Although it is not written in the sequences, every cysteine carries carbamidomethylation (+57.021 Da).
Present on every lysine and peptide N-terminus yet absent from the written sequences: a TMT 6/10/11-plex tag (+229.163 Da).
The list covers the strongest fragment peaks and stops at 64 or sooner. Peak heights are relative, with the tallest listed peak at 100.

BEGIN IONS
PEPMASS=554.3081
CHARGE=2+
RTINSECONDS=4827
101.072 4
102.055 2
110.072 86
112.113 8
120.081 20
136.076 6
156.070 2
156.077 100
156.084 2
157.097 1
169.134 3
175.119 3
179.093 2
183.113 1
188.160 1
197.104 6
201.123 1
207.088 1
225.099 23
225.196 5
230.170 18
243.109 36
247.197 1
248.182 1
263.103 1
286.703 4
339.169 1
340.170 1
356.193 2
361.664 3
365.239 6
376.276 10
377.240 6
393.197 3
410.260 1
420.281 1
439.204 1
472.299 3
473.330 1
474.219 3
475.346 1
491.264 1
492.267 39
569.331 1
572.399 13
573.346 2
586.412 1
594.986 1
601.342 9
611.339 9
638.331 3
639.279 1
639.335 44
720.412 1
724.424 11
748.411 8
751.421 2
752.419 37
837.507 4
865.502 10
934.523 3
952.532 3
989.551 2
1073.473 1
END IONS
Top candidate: FDFLLSH
Confidence: firm, 98%
Could also be: none
Modified residues: only the fixed ones
Elemental formula: C51[13C]4H79N10[15N]O13
Calculated mass: 1106.5963 Da
Mass error: +4.8 ppm
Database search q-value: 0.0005
Source protein: UDP-glucose ceramide glucosyltransferase-like 1 (UGGT1, I3IY77)
Residues: 867-873
Taxon: Oreochromis niloticus
Measured neutral mass: 1106.602 Da
Cleavage: one end was not made by the enzyme
Interpreted peaks: {"y1": 156.077, "Imm-H": 110.072, "b3": 639.335, "b2": 492.267, "b4": 752.419, "y2": 243.109, "y2-H2O": 225.099, "Imm-F": 120.081, "cleaved tag": 230.170, "a4": 724.424, "b5": 865.502, "a3": 611.339, "b1": 377.240, "a5": 837.507, "b6-H2O": 934.523, "b6": 952.532, "y3": 356.193, "int. DF": 263.103, "int. LS": 201.123, "int. LS-H2O": 183.113}

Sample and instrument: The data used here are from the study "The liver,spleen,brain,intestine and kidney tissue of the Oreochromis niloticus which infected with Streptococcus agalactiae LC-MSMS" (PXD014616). The sample is from Oreochromis niloticus niloticus. Conditions of this sample: fraction: 5. Proteolysis: trypsin. Acquisition details: instrument Q Exactive, fragmentation HCD.